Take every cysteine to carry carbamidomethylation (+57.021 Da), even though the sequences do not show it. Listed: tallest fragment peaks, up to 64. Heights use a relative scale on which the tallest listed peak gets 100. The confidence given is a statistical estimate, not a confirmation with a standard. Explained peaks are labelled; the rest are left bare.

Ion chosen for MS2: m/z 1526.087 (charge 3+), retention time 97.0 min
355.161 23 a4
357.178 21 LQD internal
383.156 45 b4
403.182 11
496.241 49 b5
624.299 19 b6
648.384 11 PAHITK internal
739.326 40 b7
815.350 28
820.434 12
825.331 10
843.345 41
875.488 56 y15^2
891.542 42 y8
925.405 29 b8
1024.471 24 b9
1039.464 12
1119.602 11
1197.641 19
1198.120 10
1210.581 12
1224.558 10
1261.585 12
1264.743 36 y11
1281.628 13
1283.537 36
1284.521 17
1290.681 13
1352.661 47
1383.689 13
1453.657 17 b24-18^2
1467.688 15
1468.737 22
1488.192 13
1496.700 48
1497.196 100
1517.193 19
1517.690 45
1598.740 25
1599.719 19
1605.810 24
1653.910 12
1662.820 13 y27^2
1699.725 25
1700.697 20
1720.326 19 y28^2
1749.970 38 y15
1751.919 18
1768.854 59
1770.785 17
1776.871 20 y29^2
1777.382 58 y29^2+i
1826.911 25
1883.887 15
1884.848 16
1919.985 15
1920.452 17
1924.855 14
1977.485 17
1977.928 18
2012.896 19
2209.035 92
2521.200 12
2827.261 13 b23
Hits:
1. [Gln->pyro-Glu]-QDGVLQDWVIDDCIGNWWRPNFEPPQYPYIPAHITKPK	0.90
Explained intensity: 35%
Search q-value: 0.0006
Species: Homo sapiens
Precursor neutral mass: 4575.239 Da
Residues whose order the peaks leave open: Q1-V4, D12-E23, P24-Y27, P28-I30, P31-K38

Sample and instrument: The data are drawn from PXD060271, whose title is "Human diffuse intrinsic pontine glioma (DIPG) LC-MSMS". Source species: Homo sapiens. Proteins were subjected to digestion with trypsin. Recorded with HCD fragmentation (instrument: Q Exactive HF).